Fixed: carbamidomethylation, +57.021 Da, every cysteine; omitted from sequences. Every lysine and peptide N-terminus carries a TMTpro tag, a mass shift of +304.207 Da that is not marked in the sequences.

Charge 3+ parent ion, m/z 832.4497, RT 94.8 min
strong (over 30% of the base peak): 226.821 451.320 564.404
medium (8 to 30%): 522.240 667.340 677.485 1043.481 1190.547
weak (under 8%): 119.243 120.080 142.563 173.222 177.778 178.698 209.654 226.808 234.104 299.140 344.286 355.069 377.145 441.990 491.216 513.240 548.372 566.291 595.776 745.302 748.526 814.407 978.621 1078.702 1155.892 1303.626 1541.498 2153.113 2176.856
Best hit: M(+15.99)NTFNDFIDVTEALIK - 0.99
Modifications: oxidation on M1
Formula: C100[13C]14H181N21[15N]4O34S
Calculated monoisotopic mass: 2494.3275 Da
Protein match: PtrB protein (ptrB, Q6MII2)
Order taken from the database: M1-N2, N5-D6, D9-V10, T11-E12
Matched peaks: {"F immonium": 120.080, "internal FND": 377.145, "y1": 451.320, "internal DFID": 491.216, "y2": 564.404, "b2": 566.291, "b3": 667.340, "y3": 677.485, "y4": 748.526, "b4": 814.407, "y6": 978.621, "b6": 1043.481, "b7": 1190.547, "b8": 1303.626}

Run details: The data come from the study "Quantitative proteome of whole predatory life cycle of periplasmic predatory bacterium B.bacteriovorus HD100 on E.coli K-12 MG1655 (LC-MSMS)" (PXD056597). The sample was prepared from Bdellovibrio bacteriovorus HD100. Sample details: strain: HD100 and K-12 MG1655; material: cell pellet; genotype: wild type; medium: Ca/HEPES buffer. The protease here was trypsin. These spectra were measured on Orbitrap Fusion Lumos.